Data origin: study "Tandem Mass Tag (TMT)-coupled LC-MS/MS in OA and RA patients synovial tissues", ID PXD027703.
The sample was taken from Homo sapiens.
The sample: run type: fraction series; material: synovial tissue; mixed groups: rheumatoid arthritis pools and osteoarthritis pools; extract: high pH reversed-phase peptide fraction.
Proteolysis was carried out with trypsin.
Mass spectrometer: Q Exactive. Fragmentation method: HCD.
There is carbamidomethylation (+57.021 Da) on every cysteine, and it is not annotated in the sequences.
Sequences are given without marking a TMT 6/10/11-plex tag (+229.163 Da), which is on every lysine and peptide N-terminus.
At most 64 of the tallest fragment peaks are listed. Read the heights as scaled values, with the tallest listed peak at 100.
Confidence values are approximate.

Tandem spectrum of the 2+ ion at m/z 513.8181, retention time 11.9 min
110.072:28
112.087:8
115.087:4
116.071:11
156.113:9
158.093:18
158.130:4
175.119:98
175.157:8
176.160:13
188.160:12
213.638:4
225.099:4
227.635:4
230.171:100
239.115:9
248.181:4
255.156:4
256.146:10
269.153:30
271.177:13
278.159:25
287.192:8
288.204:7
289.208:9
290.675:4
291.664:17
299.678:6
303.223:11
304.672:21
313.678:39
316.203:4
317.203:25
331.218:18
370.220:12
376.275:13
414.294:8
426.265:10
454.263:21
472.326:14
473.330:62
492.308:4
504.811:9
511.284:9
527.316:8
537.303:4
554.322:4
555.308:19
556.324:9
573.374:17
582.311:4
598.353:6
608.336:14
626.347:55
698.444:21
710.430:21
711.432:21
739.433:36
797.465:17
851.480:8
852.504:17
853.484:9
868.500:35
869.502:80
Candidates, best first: {"SHTALLR": "confident, 99%"}
Monoisotopic mass: 1025.6185 Da
Backbone bonds with an ion: 6 of 6
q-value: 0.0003
Observed mass: 1025.622 Da
Residues the ladder does not order: none
Assignments: 110.072: Imm-H; 112.087: Imm-R-NH3; 158.093: y1-NH3; 175.119: y1; 230.171: whole tag; 239.115: int. HT; 271.177: y2-NH3; 287.192: y5²⁺; 288.204: y2; 289.208: a1; 304.672: b4-H2O²⁺; 313.678: b4²⁺; 317.203: b1; 370.220: b5²⁺; 426.265: a2; 454.263: b2; 472.326: y4; 504.811: precursor-H2O²⁺; 527.316: a3; 537.303: b3-H2O; 555.308: b3; 573.374: y5; 598.353: a4; 608.336: b4-H2O; 626.347: b4; 710.430: y6; 711.432: a5; 739.433: b5